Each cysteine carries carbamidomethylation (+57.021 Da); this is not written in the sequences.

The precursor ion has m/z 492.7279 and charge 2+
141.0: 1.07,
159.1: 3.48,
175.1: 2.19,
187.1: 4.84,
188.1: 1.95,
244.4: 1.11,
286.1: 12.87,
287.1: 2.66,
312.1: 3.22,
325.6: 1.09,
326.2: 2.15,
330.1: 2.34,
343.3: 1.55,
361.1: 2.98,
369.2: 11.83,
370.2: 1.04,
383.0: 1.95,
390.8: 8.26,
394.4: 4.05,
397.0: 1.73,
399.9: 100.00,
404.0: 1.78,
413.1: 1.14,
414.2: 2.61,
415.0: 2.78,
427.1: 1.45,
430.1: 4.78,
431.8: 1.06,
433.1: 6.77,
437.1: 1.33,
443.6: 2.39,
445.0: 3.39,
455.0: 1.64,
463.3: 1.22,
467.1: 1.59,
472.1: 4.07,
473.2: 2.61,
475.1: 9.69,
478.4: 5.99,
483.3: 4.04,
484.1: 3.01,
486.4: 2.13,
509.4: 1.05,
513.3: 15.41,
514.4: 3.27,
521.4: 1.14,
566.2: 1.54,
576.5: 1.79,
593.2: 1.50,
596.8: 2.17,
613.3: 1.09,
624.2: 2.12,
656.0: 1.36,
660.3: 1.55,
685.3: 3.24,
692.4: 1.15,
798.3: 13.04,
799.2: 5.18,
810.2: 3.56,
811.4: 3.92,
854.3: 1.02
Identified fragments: 399.9 = b_3 or y_3, 286.1 = b_2, 685.3 = a_6, 414.2 = y_7²⁺, 175.1 = y_1
Peptide: (+42.01)-DQNANQPR, very low
Observed mass: 983.441 Da

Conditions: The sample material stems from Mus musculus. Sample details: treatment: pulsed SILAC heavy lysine diet. Digestion was done with trypsin. Peptides were fragmented with CID. Low-resolution MS/MS; allow 0.5 m/z on fragment masses.